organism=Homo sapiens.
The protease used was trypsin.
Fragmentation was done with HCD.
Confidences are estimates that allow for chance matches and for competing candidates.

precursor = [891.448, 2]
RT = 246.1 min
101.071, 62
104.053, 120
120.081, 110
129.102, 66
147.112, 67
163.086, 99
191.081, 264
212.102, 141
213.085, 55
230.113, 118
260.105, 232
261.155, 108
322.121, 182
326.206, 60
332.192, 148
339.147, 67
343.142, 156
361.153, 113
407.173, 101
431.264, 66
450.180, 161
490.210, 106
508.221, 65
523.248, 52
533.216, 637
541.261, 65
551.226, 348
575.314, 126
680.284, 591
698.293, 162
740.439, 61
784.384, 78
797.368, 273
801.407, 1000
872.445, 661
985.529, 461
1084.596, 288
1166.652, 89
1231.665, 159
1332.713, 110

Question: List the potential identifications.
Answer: (+43.01)-FMQTFVLAPEGSVANK
How sure: 0.99

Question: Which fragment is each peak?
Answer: 101.07 (immonium Q), 104.05 (immonium M), 120.08 (immonium F), 129.10 (y1-H2O), 147.11 (y1), 163.09 (a1), 191.08 (b1), 212.10 (internal QT-H2O), 230.11 (internal QT), 260.11 (internal MQ), 261.16 (y2), 322.12 (b2), 332.19 (y3), 343.14 (internal MQT-H2O), 361.15 (internal MQT), 431.26 (y4), 450.18 (b3), 508.22 (internal MQTF), 533.22 (b4-H2O), 541.26 (internal PEGSVA), 551.23 (b4), 575.31 (y6), 680.28 (b5-H2O), 698.29 (b5), 784.38 (y8-NH3), 797.37 (b6), 801.41 (y8), 872.45 (y9), 985.53 (y10), 1084.60 (y11), 1231.67 (y12), 1332.71 (y13)

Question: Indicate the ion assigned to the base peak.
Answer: m/z 801.407 is y8: the last 8 residues (PEGSVANK), charge 1+.

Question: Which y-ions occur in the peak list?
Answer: y1, y2, y3, y4, y6, y8, y9, y10, y11, y12 and y13.